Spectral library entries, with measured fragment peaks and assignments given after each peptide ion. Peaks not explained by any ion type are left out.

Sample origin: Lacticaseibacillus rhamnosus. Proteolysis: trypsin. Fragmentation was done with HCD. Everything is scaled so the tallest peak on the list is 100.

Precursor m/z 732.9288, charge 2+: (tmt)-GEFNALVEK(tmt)
230.17 ... 100 [tag ion]
376.28 ... 60 [y(1)]
388.24 ... 10 [a(2)]
416.23 ... 29 [b(2)]
505.32 ... 50 [y(2)]
563.31 ... 17 [b(3)]
604.39 ... 41 [y(3)]
677.35 ... 27 [b(4)]
717.47 ... 17 [y(4)]
723.92 ... 18 [prec-H2O++]
724.42 ... 40 [prec-NH3++]
748.39 ... 37 [b(5)]
788.51 ... 20 [y(5)]
861.47 ... 48 [b(6)]
960.54 ... 36 [b(7)]
1049.62 ... 18 [y(7)]
1089.57 ... 26 [b(8)]
Assignment confidence: 99%

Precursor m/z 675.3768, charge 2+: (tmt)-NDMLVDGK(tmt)
230.17 ... 99 [tag ion]
316.22 ... 8 [a(1)]
344.21 ... 23 [b(1)]
376.27 ... 8 [y(1)]
433.30 ... 100 [y(2)]
442.22 ... 8 [b(2)-NH3]
459.24 ... 71 [b(2)]
548.33 ... 23 [y(3)]
590.28 ... 27 [b(3)]
647.40 ... 33 [y(4)]
666.87 ... 23 [prec-NH3++]
703.36 ... 32 [b(4)]
760.48 ... 17 [y(5)]
802.44 ... 30 [b(5)]
891.52 ... 34 [y(6)]
917.46 ... 48 [b(6)]
1006.55 ... 10 [y(7)]
Assignment confidence: 99%